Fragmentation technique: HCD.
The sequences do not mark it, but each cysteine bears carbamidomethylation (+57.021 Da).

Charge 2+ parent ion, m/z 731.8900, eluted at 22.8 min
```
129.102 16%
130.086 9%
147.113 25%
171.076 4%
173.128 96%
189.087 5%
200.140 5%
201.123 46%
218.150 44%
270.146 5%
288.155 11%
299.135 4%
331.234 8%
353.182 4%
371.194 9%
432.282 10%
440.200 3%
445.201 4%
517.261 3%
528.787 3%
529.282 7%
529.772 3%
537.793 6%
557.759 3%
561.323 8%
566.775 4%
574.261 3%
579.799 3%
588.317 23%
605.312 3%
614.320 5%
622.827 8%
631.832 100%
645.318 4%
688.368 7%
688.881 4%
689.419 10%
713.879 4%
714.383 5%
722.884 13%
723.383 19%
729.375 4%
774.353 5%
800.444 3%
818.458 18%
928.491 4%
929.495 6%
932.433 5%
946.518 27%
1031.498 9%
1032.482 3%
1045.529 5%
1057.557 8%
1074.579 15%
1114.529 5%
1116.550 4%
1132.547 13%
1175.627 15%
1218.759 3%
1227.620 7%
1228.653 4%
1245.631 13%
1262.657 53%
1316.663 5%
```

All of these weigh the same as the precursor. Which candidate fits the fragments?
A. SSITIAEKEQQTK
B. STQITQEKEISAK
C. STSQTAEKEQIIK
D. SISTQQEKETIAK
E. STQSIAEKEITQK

Final answer: D, SISTQQEKETIAK.

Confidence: 0.99
Peak identities:
y1 147.11
y2 218.15
y3 331.23
y4 432.28
y5 561.32
y6 689.42
y7 818.46
y8 946.52
y9 1074.58
y9^2+ 537.79
y10 1175.63
y10^2+ 588.32
y11 1262.66
y11^2+ 631.83
y12^2+ 688.37
b2 201.12
b3 288.16
b5 517.26
b6 645.32
b9 1031.50
b10 1132.55
b10^2+ 566.78
b11 1245.63
b12 1316.66
y1-H2O 129.10
y1-NH3 130.09
y2-H2O 200.14
y7-H2O 800.44
y8-NH3 929.50
y9-NH3 1057.56
y9-H2O^2+ 528.79
y9-NH3^2+ 529.28
y10-NH3^2+ 579.80
y11-H2O^2+ 622.83
b3-H2O 270.15
b4-H2O 371.19
b10-H2O 1114.53
b11-H2O 1227.62
b11-H2O^2+ 614.32
a2 173.13
prec-H2O^2+ 722.88
prec-NH3^2+ 723.38
internal ST-H2O 171.08
internal ST 189.09
internal STQQ 445.20